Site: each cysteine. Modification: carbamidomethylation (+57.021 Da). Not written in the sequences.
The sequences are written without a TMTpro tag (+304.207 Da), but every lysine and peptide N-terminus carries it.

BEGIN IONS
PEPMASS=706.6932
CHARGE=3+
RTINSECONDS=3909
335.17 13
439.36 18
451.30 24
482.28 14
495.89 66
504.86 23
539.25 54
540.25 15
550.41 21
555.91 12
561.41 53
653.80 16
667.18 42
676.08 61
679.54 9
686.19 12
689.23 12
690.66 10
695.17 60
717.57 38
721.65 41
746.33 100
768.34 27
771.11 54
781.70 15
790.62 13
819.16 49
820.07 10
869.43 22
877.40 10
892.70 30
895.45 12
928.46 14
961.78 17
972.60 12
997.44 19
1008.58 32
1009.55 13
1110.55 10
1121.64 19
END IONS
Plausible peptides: {"M[Oxidation]NDLTIIQTTQGFCR": "99%"}
Modifications: oxidation on M1 | Mass error: +0.4 ppm | Explained intensity: 54% | Bond coverage: 10 of 14 | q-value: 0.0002 | Source protein: Phosphopentomutase (PGM2, Q96G03) | Organism: Homo sapiens | Measured neutral mass: 2117.058 Da
Fragment assignments:
y2 335.17
y3 482.28
y4 539.25
y4 M+1 540.25
y9^2 555.91
b7^2 561.41
y11-H2O^2 653.80
y5 667.18
b9^2 676.08
b10-H2O^2 717.57
y6 768.34
b11^2 790.62
b12^2 819.16
y7 869.43
b5-H2O 877.40
b13^2 892.70
b5 895.45
b14^2 972.60
y8 997.44
b6 1008.58
b6 M+1 1009.55
y9 1110.55
b7 1121.64

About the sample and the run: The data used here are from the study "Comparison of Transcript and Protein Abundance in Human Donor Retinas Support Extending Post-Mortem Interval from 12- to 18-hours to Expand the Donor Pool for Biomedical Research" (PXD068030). organism=Homo sapiens. Conditions of this sample: material: retina (macular punch inferior to fovea); mixed in multiplex: post-mortem interval 12 h and 18 h, 7 donors; fraction: high pH fraction 24% acetonitrile. Proteolysis was carried out with trypsin. Spectra from Orbitrap Eclipse, fragmentation method CID. Fragment masses are of low resolution, good to about 0.5 m/z.